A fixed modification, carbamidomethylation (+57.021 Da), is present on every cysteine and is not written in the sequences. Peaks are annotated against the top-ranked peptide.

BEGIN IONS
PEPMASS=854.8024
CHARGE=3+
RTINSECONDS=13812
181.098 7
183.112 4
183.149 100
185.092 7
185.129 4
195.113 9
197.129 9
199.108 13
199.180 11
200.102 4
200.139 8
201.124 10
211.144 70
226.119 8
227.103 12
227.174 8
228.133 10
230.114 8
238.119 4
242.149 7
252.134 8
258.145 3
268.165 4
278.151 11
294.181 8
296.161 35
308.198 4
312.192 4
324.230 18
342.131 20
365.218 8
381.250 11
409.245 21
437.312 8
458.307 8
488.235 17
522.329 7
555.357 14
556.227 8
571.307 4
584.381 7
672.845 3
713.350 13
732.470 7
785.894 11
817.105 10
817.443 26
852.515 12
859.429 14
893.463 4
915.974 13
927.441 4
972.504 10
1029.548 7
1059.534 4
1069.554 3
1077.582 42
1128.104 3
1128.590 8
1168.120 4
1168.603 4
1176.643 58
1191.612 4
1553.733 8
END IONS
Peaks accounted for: y4+ = 458.307; y5++ = 294.181; y12++ = 672.845; y14++ = 785.894; y15++ = 859.429; y16++ = 915.974; y17++ = 972.504; y19++ = 1077.582; y20++ = 1128.104; y21++ = 1176.643; y22+++ = 817.105; b2+ = 211.144; b3+ = 308.198; b4+ = 409.245; b7+ = 732.470; y21-NH3++ = 1168.120; a2+ = 183.149; a4+ = 381.250; PT-H2O internal = 181.098; PP internal = 195.113; PT internal = 199.108; LL-CO internal = 199.180; PE internal = 227.103; LL internal = 227.174; PPT-H2O internal = 278.151; PPT internal = 296.161; TPL internal = 312.192; PLL internal = 324.230; PLLL internal = 437.312; PTPLL internal = 522.329; PEEEA internal = 556.227; PLLLF internal = 584.381; y22+++ 13C = 817.443
Match: LPPTPLLLFPEEEATNGREGLLR (0.90)
PTMs: none
Molecular formula: C116H188N30O35
Calculated monoisotopic mass: 2561.3853 Da
Mass error: +0.0 ppm
Bond coverage: 11 of 22
Protein match: Lipid droplet-regulating VLDL assembly factor AUP1 (AUP1, Q9Y679)
Location: 151-173
Observed mass: 2561.385 Da
Residues the ladder does not order: P5-L6, P10-E11, E12-R18, G20-R23

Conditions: Sample from Homo sapiens. Sample details: material: cell line; strain: HEYA8. The enzyme used for digestion was trypsin. Fragmentation by HCD.